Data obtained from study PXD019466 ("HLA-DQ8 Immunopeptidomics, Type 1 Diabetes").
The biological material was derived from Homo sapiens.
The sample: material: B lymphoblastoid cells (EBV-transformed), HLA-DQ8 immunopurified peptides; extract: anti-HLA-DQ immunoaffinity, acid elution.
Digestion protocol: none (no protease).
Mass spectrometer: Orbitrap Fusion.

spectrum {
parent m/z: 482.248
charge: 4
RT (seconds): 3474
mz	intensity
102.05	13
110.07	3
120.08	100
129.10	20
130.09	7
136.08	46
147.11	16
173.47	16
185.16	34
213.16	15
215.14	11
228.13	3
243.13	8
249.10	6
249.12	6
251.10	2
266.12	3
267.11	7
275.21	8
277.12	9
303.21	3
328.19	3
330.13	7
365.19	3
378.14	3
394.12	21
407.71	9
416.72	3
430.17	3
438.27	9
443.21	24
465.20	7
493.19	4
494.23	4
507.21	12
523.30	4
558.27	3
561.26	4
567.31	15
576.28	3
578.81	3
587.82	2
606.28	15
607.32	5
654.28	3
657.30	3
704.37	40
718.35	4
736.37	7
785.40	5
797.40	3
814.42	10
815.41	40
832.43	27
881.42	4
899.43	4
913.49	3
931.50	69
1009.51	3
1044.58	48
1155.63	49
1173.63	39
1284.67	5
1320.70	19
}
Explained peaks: 120.08 [imm F], 931.50 [y7], 1044.58 [y8], 136.08 [imm Y], 815.41 [y6-NH3], 704.37 [y5], 1173.63 [y9], 185.16 [a2], 832.43 [y6], 443.21 [b4], 394.12 [DDY internal], 129.10 [y1-H2O], 1320.70 [y10], 147.11 [y1], 567.31 [y4], 213.16 [b2], 606.28 [b5], 102.05 [imm E], 215.14 [EL-CO internal], 814.42 [y6-H2O], 277.12 [FE internal], 407.71 [y6-H2O^2+], 438.27 [y3], 243.13 [EL internal], 275.21 [y2], 330.13 [VDD internal], 267.11 [HE internal], 130.09 [y1-NH3], 249.12 [FE-CO internal], 249.10 [HE-H2O internal], 494.23 [VQHE internal], 493.19 [VDDY internal], 416.72 [y6^2+], 430.17 [HEY internal], 110.07 [imm H], 328.19 [b3], 228.13 [VQ internal], 558.27 [HEYK internal], 913.49 [y7-H2O], 365.19 [VQH internal], 266.12 [QH internal]
First choice: LVDDYFELVQHEYKK
Reliability: confident
Lower-ranked matches: n/a
Modifications: none; Formula: C90H132N20O27; Share of listed intensity explained: 83%; Bonds covered: 13 of 14; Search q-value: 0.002; From protein: Tumor necrosis factor alpha-induced protein 3 (TNFAIP3, P21580); Location: 341-355; Taxon: Homo sapiens; Neutral mass: 1924.963 Da